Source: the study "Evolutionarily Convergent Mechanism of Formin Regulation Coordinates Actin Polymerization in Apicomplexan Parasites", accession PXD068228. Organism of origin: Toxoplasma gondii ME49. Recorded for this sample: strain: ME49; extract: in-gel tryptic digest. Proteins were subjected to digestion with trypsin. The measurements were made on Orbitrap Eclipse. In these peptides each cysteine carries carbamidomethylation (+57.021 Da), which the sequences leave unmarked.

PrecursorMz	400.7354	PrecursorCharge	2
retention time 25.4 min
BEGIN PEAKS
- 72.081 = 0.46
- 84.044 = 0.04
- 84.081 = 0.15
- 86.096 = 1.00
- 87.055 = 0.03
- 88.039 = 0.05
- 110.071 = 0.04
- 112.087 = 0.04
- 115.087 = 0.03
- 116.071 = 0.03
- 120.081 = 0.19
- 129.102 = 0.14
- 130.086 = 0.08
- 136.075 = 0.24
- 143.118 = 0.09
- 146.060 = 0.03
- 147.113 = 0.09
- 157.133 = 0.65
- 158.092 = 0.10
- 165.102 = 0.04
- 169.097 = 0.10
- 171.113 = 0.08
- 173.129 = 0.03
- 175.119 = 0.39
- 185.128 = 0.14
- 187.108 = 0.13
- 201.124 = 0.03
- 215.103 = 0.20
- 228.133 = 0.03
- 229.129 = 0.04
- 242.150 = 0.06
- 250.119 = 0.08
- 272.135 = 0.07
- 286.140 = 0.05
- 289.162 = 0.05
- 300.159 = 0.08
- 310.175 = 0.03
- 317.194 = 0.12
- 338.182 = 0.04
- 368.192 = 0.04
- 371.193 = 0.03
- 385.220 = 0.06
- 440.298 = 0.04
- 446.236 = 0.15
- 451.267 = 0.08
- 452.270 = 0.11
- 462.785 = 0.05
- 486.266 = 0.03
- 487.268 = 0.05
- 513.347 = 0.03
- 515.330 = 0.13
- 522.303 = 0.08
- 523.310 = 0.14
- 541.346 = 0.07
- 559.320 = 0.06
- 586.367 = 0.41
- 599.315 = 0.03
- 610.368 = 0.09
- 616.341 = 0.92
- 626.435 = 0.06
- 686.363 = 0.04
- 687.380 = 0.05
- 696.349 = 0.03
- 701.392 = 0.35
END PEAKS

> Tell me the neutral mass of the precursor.
799.456 Da; that is (m/z − 1.00728) times 2.

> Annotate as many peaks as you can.
175.12 = y1, 317.19 = y3, 446.24 = y4, 559.32 = y5, 616.34 = y6, 185.13 = b2, 242.15 = b3, 158.09 = y1-NH3, 229.13 = y2-NH3, 599.32 = y6-NH3, 300.16 = y6-NH3²⁺, 157.13 = a2, 143.12 = internal IG-CO, 171.11 = internal IG, 371.19 = internal GLEA, 84.04 = imm(E-H2O), 86.10 = imm(L/I), 112.09 = imm(R-NH3)

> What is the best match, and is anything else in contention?
AIGLEAAR
ID confidence: 99%

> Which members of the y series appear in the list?
y1, y3, y4, y5 and y6.

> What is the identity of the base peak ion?
mz=86.096; ion=imm(L/I); description=the immonium ion of leucine or isoleucine